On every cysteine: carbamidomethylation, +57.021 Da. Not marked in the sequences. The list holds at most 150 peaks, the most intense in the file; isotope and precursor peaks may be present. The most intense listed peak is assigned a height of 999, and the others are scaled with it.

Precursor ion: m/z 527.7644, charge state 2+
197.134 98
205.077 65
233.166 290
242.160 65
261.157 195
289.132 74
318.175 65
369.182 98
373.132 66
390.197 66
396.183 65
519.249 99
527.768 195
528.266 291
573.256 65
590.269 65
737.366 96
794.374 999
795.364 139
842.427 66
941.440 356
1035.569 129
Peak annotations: 519.249 -> y4+; 590.269 -> y5+ +A; 369.182 -> y6++ +F; 794.374 -> y7+ +G; 941.440 -> y8+ +F; 261.157 -> b2+ +IF; 318.175 -> b3+ +G; 573.256 -> y5-NH3+; 233.166 -> a2+; 527.768 -> precursor++
Match: IFGFANEEK
Confidence: secure, 99%
Formula: C49H71N11O15 | Theoretical neutral mass: 1053.5131 Da | Bonds covered: 5 of 8 | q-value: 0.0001 | Residues whose order the peaks leave open: N6-K9

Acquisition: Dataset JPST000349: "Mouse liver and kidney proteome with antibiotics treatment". This sample is of Mus musculus origin. Experimental condition: material: liver. Proteolysis was carried out with trypsin. The data come from TripleTOF 5600.